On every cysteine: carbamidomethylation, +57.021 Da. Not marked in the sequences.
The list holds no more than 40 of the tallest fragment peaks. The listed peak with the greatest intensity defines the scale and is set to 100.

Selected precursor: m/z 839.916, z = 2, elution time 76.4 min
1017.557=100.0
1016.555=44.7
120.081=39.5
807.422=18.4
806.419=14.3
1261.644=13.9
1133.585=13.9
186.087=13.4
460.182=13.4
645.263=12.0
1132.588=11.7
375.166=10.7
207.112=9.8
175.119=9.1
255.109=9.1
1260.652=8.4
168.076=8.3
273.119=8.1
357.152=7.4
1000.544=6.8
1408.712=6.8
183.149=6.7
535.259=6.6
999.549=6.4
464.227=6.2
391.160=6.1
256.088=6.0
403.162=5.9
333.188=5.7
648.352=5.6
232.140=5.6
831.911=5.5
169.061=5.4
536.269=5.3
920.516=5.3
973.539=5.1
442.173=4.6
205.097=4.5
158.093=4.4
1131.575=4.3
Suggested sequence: QGSFGADPLGTLAMTGR
Confidence: 50%
Could also be: QGSFGADPIGTLAMTGR - 50%
The I/L forms fit the peaks equally well.
Identified fragments (best match): 175.119 = y1 +R; 232.140 = y2 +G; 333.188 = y3 +T; 464.227 = y4 +M; 648.352 = y6 +LA; 806.419 = y8 +GT; 1016.555 = y10 +PL; 1131.575 = y11 +D; 186.087 = b2 +QG; 273.119 = b3 +S; 168.076 = b2-H2O; 169.061 = b2-NH3; 255.109 = b3-H2O; 403.162 = b4-NH3; 460.182 = b5-NH3; 645.263 = b7-H2O; 158.093 = a2; 205.097 = int FG; 391.160 = int FGAD; 120.081 = F immonium

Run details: The sample was obtained from Hyphomicrobium sp. MC8b. Differential label-free shotgun proteomics of the unsequenced dichloromethane-degrading bacterium Hyphomicrobium sp. MC8b grown with dichloromethane or methanol as sole carbon source (five biological replicates each in the study), searched against a pan-proteome database of 13 Hyphomicrobium genomes. The aim was to identify proteins needed for dichloromethane degradation, notably the DcmA dehalogenase. Cell pellets lysed in LDS buffer with bead beating; short SDS-PAGE, single gel band in-gel trypsin digestion; nanoLC C18 90-min gradient on Q Exactive HF, Top20 data-dependent HCD, label-free quantification. Conditions of this sample: strain: MC8b; material: cells; medium: mineral minimal medium; time: exponential phase; genome: PRJEB40967. Cleaved with trypsin. The mass spectrometer was Q Exactive HF.